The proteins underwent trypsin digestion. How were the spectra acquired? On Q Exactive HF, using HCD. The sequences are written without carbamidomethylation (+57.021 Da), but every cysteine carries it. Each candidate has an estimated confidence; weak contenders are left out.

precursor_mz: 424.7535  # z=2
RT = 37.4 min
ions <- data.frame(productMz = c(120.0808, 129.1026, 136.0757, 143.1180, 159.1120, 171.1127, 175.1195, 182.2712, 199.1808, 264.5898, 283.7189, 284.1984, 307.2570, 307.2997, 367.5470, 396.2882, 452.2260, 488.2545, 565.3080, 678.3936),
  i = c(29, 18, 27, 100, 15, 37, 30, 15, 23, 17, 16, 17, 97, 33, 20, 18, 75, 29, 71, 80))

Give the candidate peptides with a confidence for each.
GILLYNR
Reliability: 95%

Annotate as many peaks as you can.
- a2+, 143.1180
- y5+, 678.3936
- y3+, 452.2260
- y4+, 565.3080
- b2+, 171.1127
- y1+, 175.1195
- imm(Y), 136.0757
- b3+, 284.1984

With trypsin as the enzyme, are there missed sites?
Zero missed sites.

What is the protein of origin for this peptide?
F-ATPase gamma subunit (A0A0K8RQ45), residues 204 to 210; the same sequence is also encoded elsewhere (other genes: 2).

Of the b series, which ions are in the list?
b2 and b3.

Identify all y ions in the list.
y1, y3, y4 and y5.